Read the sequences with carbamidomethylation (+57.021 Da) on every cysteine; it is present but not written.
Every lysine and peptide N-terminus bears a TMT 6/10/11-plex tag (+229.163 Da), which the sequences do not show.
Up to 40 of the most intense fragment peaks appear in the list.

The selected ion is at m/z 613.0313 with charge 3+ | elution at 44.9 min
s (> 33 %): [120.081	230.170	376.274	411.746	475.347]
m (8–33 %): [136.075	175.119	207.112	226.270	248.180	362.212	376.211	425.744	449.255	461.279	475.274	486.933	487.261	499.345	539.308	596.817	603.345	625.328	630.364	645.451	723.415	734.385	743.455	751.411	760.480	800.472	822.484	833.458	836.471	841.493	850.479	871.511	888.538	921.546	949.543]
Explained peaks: [(376.274, "y1+"), (475.347, "y2+"), (645.451, "y4+"), (760.480, "y5+"), (888.538, "y6+"), (751.411, "b4+"), (376.211, "b4++"), (850.479, "b5+"), (425.744, "b5++"), (949.543, "b6+"), (475.274, "b6++"), (539.308, "b7++"), (596.817, "b8++"), (625.328, "b9++"), (743.455, "y5-NH3+"), (871.511, "y6-NH3+"), (603.345, "b3-NH3+"), (734.385, "b4-NH3+"), (833.458, "b5-NH3+"), (723.415, "a4+"), (822.484, "a5+"), (120.081, "F immonium"), (230.170, "intact tag")]
Peptide call: RFSMVVQDGIVK, probability 99%
Modified residues: only the fixed ones
Chemical formula: C77[13C]8H143N19[15N]2O21S
Theoretical neutral mass: 1836.0697 Da
Error: +1.3 ppm
Backbone bonds with an ion: 8 of 11
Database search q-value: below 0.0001
Protein: Peroxiredoxin-5, mitochondrial (PRDX5, P30044)
Protein positions: 180-191
Precursor neutral mass: 1836.072 Da

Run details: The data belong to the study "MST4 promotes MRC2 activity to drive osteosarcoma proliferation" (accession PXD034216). Sample source (organism): Homo sapiens. Conditions of this sample: strain: SaOS-2; material: osteosarcoma cells; tmt mix: MST4 overexpression and empty vector control, three replicates each. Protease for the digest: trypsin. Which instrument and fragmentation? Orbitrap Fusion and HCD.